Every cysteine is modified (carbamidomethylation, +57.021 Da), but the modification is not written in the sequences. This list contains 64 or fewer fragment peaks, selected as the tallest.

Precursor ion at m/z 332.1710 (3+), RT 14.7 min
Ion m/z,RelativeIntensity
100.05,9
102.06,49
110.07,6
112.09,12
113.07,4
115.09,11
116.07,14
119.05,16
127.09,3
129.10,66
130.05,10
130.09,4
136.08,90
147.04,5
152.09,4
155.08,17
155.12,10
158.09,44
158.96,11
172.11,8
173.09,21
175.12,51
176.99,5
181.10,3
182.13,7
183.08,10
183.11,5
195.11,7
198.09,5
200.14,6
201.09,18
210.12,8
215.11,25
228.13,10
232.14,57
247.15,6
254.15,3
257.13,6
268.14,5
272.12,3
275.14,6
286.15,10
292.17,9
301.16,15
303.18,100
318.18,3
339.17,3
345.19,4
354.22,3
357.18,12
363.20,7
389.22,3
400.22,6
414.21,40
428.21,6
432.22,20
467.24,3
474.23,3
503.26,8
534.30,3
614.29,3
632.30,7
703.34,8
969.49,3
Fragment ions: E immonium 102.06, R-NH3 immonium 112.09, Y immonium 136.08, y3^2 152.09, y1-NH3 158.09, internal AE-CO 173.09, y1 175.12, internal AE-H2O 183.08, internal KA 200.14, internal AE 201.09, y2-NH3 215.11, y2 232.14, internal AEA 272.12, b2-NH3 275.14, y3-NH3 286.15, b2 292.17, y3 303.18, b3-H2O 345.19, b3 363.20, internal KAEA 400.22, y4-H2O 414.21, y4 432.22, b4-H2O 474.23, y5 503.26, y6-H2O 614.29, y6 632.30, y7 703.34
Best hit: YKAEAEAGR
Confidence: 99%
Modifications: none
Molecular formula: C42H67N13O15
Calculated monoisotopic mass: 993.4880 Da
Intensity explained: 66%
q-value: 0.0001
Protein: DUF4878 domain-containing protein (HMPREF9195_01816, A0AA87TED2)
Observed mass: 993.491 Da
Residues whose order the peaks leave open: Y1-K2

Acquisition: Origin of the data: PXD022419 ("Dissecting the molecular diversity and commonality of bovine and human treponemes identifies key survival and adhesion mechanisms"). Comparative genomics of bovine digital dermatitis treponemes, human treponemes and a bovine gastrointestinal treponeme, supported by shotgun proteomics of the sequenced strains grown in routine culture. Proteomes were used to confirm expression of genes unique to bovine strains, such as the phosphate utilisation cluster and the mannuronic acid sugar pathway. Recorded for this sample: organism: Treponema sp. T19; material: cell pellet. The sample was digested using trypsin. Which instrument? Q Exactive.